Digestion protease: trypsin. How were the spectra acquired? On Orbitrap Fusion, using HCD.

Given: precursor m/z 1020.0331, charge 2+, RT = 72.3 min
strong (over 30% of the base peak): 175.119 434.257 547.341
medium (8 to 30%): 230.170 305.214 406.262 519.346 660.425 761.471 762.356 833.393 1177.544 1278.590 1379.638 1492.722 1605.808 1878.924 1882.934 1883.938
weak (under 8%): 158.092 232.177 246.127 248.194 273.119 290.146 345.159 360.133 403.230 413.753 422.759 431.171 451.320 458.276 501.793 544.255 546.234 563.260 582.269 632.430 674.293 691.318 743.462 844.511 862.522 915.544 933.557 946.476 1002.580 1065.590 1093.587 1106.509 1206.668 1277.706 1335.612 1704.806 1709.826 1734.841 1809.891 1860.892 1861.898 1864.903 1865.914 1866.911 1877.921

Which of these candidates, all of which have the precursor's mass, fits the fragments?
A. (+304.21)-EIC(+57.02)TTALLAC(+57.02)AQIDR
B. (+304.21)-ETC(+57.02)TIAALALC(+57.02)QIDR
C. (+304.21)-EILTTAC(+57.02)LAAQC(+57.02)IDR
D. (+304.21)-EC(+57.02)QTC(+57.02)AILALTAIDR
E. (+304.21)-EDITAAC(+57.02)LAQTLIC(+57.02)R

C

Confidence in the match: near certain, 99%
Interpreted peaks: [(434.257, "b1"), (175.119, "y1"), (547.341, "b2"), (660.425, "b3"), (406.262, "a1"), (1492.722, "y13"), (519.346, "a2"), (1379.638, "y12"), (305.214, "intact tag"), (1605.808, "y14"), (1278.590, "y11"), (1177.544, "y10"), (761.471, "b4"), (762.356, "y6"), (833.393, "y7"), (1093.587, "b7"), (1106.509, "y9"), (345.159, "int AC(+57.02)L"), (158.092, "y1-NH3"), (844.511, "b5-H2O"), (862.522, "b5"), (915.544, "b6-H2O"), (563.260, "y4"), (933.557, "b6"), (546.234, "y4-NH3"), (632.430, "a3"), (273.119, "y2-NH3"), (946.476, "y8"), (1277.706, "b9"), (360.133, "int AQC(+57.02)"), (403.230, "y3"), (691.318, "y5"), (674.293, "y5-NH3"), (743.462, "b4-H2O"), (290.146, "y2"), (1206.668, "b8"), (431.171, "int AAQC(+57.02)"), (1065.590, "a7")]